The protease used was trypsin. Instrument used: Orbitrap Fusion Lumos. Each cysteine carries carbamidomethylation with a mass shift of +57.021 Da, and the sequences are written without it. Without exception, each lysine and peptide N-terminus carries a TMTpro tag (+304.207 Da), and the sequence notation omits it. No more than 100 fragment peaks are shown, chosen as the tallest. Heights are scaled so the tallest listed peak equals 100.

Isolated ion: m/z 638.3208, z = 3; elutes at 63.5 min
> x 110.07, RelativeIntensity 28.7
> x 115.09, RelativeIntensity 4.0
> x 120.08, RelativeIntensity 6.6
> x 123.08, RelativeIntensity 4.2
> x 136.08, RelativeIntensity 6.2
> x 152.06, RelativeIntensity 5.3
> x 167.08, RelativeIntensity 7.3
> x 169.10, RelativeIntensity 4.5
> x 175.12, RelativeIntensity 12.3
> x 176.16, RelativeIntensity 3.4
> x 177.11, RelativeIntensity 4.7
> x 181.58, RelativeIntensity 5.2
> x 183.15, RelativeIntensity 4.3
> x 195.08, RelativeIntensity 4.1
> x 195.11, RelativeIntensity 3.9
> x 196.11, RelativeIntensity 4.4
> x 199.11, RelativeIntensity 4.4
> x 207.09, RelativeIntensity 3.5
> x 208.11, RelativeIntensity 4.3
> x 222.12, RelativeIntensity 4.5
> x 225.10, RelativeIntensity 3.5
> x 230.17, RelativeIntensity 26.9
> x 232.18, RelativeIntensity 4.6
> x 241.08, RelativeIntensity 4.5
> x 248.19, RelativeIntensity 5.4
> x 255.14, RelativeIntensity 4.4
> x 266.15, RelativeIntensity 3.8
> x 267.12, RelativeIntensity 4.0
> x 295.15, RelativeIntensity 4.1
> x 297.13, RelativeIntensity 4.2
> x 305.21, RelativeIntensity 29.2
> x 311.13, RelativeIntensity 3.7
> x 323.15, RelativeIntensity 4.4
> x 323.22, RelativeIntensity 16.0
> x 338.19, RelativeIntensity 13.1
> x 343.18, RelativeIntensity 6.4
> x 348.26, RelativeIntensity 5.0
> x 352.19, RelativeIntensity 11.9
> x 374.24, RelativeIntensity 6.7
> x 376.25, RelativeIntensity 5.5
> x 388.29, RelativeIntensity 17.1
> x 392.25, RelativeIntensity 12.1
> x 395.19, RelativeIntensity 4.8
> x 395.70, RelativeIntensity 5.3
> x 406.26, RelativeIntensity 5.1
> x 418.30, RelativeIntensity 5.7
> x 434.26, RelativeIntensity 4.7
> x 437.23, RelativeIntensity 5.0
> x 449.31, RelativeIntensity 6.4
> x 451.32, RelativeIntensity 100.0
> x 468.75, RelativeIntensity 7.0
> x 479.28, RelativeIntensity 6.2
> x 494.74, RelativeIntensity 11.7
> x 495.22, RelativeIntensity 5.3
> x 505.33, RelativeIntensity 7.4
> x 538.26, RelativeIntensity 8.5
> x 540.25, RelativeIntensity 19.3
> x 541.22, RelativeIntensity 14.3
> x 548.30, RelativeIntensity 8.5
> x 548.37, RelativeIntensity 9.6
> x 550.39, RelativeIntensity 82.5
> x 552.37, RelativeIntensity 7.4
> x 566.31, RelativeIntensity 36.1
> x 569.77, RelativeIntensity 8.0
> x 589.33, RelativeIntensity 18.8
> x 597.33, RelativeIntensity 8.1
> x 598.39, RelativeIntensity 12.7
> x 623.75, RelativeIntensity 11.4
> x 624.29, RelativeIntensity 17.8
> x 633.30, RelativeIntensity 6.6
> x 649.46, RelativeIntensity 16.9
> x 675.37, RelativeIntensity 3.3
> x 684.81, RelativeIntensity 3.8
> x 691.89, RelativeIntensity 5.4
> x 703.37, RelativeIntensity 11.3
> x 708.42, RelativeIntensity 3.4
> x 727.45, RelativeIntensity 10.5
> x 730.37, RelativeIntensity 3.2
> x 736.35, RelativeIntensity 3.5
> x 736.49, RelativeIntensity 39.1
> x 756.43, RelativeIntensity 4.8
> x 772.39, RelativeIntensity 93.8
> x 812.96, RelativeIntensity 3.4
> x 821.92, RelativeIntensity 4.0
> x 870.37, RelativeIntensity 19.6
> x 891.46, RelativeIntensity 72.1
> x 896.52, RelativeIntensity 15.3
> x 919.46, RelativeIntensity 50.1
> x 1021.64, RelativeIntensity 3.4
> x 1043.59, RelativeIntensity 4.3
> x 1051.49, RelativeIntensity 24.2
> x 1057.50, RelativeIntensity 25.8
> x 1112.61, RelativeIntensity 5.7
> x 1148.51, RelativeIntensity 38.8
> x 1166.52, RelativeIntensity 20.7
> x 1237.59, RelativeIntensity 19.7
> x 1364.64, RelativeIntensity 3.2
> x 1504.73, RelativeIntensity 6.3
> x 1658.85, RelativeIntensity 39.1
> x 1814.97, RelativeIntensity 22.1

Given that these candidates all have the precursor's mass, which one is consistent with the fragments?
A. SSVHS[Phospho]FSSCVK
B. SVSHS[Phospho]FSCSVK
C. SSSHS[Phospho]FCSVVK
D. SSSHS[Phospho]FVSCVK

Best fit: C

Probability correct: 99%
Annotation: 110.07 immonium H, 120.08 immonium F, 207.09 internal-SH-H2O, 225.10 internal-SH, 305.21 intact tag, 343.18 b4-H2O(2+), 352.19 b4(2+), 392.25 b1, 451.32 y1, 479.28 b2, 540.25 b7-H3PO4(2+), 548.30 b3-H2O, 550.39 y2, 566.31 b3, 623.75 b8-H2O(2+), 633.30 b9-H3PO4(2+), 649.46 y3, 675.37 a4, 703.37 b4, 736.49 y4, 772.39 b5-H3PO4, 870.37 b5, 896.52 y5, 919.46 b6-H3PO4, 1043.59 y6, 1112.61 y7-H3PO4, 1166.52 b8-H3PO4